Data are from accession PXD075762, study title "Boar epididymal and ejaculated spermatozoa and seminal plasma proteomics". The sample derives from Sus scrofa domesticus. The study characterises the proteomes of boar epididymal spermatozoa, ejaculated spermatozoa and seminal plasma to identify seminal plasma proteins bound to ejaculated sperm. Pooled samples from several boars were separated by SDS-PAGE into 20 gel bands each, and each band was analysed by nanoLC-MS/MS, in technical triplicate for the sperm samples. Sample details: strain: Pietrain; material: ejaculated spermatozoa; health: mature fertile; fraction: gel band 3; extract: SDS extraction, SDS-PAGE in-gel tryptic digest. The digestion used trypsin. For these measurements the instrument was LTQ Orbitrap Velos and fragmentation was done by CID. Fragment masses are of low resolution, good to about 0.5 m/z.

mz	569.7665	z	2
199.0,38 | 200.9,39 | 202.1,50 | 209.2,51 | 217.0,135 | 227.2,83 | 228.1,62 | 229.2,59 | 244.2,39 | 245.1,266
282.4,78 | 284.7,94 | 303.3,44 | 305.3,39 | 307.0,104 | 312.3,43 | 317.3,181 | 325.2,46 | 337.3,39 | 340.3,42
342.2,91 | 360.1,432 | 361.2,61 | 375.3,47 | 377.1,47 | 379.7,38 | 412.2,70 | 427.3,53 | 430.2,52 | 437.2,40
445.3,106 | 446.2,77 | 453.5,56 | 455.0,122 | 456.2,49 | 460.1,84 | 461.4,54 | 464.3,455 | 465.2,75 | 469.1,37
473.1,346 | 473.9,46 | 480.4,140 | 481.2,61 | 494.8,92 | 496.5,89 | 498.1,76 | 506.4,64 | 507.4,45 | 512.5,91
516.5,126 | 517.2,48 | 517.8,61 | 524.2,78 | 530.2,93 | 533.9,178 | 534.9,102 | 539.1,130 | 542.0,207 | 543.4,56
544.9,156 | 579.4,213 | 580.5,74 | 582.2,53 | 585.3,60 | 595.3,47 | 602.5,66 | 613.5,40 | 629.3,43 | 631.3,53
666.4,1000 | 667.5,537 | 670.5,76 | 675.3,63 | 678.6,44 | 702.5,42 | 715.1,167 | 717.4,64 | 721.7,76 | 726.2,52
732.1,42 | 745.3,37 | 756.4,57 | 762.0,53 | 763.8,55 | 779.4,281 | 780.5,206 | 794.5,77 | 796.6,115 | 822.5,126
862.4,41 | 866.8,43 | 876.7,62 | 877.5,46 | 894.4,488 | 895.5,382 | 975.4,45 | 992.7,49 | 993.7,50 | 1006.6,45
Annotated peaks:
y3: 317.3
y4: 464.3
y5: 579.4
y6: 666.4
y7: 779.4
y8: 894.4
y9²⁺: 512.5
b2: 245.1
b3: 360.1
b4: 473.1
b6: 675.3
b7: 822.5
b2-H2O: 227.2
b3-H2O: 342.2
b8-NH3: 862.4
b9-NH3: 975.4
a2: 217.0
b3 13C: 361.2
y4 13C: 465.2
y5 13C: 580.5
y6 13C: 667.5
What it could be: {"N[Deamidated]EDLSDFGLK": "more likely than not"}